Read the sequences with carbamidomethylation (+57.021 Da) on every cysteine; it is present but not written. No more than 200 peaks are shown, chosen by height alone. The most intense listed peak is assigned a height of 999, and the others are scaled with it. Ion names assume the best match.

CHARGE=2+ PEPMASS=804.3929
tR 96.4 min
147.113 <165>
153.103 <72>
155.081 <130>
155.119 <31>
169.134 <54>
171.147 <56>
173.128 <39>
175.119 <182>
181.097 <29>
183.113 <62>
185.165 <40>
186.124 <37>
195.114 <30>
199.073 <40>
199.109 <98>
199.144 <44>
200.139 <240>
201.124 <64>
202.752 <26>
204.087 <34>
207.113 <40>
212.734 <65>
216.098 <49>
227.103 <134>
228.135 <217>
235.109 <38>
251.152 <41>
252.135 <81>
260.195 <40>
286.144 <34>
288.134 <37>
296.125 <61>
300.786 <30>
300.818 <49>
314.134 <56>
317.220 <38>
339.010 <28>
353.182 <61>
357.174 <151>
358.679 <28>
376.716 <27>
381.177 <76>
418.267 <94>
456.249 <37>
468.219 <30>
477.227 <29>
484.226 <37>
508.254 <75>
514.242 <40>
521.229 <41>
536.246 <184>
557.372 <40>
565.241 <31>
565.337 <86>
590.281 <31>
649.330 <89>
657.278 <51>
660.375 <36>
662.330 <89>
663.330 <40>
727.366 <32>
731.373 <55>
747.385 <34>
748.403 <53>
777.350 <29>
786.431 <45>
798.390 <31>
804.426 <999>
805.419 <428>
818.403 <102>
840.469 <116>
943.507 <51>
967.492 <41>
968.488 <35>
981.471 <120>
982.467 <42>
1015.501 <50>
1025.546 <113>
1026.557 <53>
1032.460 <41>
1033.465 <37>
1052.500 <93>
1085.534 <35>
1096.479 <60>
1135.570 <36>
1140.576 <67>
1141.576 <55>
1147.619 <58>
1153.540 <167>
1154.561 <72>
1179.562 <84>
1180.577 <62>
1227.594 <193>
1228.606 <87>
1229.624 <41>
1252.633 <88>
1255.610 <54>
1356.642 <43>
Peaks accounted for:
- y1 +K, 147.113
- y2 +I, 260.195
- y3 +G, 317.220
- y4 +T, 418.267
- y5 +F, 565.337
- y7 +FQ, 840.469
- y9 +GQ, 1025.546
- y10 +D, 1140.576
- y11 +S, 1227.594
- y12 +E, 1356.642
- y13(2+) +P, 727.366
- b2 +[Delta:H(2)C(2)]-AG, 155.081
- b3 +P, 252.135
- b4 +E, 381.177
- b5 +S, 468.219
- a4, 353.182
- PES-H2O internal, 296.125
- PES internal, 314.134
- y9 iso1, 1026.557
- y10 iso1, 1141.576
- y11 iso1, 1228.606
First choice: [Delta:H(2)C(2)]-AGPESDGQFQFTGIK, highly likely
Modified residues: an acetaldehyde adduct on the N-terminus; Precursor error: +5.3 ppm; Cleavages seen: 11 of 14; Stretches of unproven order: A1-G2, G7-Q8, F9-Q10

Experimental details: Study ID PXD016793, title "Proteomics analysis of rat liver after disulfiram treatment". Organism of origin: Rattus norvegicus. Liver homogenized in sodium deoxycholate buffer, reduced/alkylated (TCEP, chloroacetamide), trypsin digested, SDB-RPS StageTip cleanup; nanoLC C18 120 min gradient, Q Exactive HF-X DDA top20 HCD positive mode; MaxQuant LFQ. Sample conditions: strain: Sprague-Dawley; material: liver; treatment: disulfiram; dose: 100 mg/kg body weight; medium: standard diet; time: 12 weeks. The peptides come from proteins digested with trypsin. MS2 fragmentation method: HCD.